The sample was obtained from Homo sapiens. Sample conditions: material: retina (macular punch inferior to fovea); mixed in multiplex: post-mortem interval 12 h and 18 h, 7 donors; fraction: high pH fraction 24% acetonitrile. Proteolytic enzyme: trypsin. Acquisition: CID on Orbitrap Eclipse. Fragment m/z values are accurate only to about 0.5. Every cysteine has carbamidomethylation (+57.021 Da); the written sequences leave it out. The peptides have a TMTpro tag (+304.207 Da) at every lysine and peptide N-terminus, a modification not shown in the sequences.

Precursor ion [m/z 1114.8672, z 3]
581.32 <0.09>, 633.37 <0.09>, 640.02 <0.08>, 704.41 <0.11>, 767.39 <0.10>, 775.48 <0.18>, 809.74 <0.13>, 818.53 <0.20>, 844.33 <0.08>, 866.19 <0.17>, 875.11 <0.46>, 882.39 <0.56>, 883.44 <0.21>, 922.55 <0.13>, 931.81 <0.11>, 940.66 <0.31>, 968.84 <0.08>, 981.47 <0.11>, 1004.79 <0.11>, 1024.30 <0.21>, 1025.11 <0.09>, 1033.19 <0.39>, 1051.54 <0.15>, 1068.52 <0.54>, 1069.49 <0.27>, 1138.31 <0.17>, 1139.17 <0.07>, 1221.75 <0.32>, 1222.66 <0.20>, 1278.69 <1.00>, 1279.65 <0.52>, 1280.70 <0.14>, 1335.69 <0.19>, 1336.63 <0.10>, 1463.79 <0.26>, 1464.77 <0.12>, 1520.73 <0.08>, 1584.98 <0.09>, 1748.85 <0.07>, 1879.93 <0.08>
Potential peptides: {"EAQAAM[Oxidation]EGLNGQDLMGQPISVDWCFVR": "99%"}
Formula: C137[13C]7H225N37[15N]2O46S3
Precursor error: -0.2 ppm
Bond coverage: 19 of 26
Protein match: RNA-binding protein 8A (RBM8A, Q9Y5S9)
Position in protein: 126-152
Taxon: Homo sapiens
Precursor neutral mass: 3341.580 Da
Residues the ladder does not order: E1-Q3, G8-L9, G11-Q12, P18-I19, C24-V26
Fragment assignments: 581.32 -> y4; 633.37 -> b3; 640.02 -> y10++; 704.41 -> b4; 767.39 -> y5; 775.48 -> b5; 818.53 -> b13++; 866.19 -> b14-H2O++; 875.11 -> b14++; 882.39 -> y6; 883.44 -> y6 isotope; 922.55 -> b6; 940.66 -> b15++; 968.84 -> b16++; 981.47 -> y7; 1004.79 -> y17++; 1024.30 -> b17-H2O++; 1033.19 -> b17++; 1051.54 -> b7; 1068.52 -> y8; 1069.49 -> y8 isotope; 1138.31 -> b19++; 1221.75 -> b9; 1222.66 -> b9 isotope; 1278.69 -> y10; 1279.65 -> y10 isotope; 1335.69 -> b10; 1336.63 -> b10 isotope; 1463.79 -> y12; 1464.77 -> y12 isotope; 1520.73 -> b12; 1584.98 -> b26++; 1748.85 -> b14; 1879.93 -> b15